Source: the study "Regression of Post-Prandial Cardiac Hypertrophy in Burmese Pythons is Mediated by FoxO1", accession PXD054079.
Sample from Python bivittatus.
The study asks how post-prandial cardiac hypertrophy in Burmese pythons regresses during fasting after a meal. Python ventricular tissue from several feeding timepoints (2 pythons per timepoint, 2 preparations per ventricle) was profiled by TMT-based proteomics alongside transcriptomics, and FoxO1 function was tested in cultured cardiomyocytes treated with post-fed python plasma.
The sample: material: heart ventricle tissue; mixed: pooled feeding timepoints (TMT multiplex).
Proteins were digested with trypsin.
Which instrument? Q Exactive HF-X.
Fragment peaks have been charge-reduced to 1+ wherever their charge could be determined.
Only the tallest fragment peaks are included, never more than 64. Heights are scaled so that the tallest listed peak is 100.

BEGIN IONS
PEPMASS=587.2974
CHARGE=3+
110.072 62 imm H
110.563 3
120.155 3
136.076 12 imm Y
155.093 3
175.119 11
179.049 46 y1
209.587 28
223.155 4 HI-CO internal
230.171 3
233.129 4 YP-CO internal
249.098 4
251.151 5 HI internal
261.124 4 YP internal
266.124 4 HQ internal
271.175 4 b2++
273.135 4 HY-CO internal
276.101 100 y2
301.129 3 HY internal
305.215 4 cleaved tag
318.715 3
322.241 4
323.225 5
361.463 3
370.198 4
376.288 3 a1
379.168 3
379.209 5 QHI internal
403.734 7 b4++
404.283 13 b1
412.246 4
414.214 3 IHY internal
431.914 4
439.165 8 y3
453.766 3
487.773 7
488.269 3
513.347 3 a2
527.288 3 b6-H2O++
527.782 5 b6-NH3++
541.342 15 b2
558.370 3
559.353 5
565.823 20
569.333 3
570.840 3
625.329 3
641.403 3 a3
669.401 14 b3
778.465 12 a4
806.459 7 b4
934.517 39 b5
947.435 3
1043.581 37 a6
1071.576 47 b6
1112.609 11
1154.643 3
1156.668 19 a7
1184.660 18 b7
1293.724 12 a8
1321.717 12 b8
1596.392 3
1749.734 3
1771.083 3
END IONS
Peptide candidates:
  [+304.2071]-VHQHQHIHYPC[+57.0215] | 99%
Modified residues: a TMTpro tag on the N-terminus and carbamidomethylation on C11
Elemental formula: C72[13C]7H115N23[15N]2O19S
Calculated monoisotopic mass: 1758.8697 Da
Error: +0.4 ppm
Intensity explained: 77%
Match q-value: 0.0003
Protein: Fibroblast growth factor receptor-like 1 (FGFRL1, A0A9F2N2Z1)
Protein positions: 479-489
Taxon: Python bivittatus
Observed mass: 1758.870 Da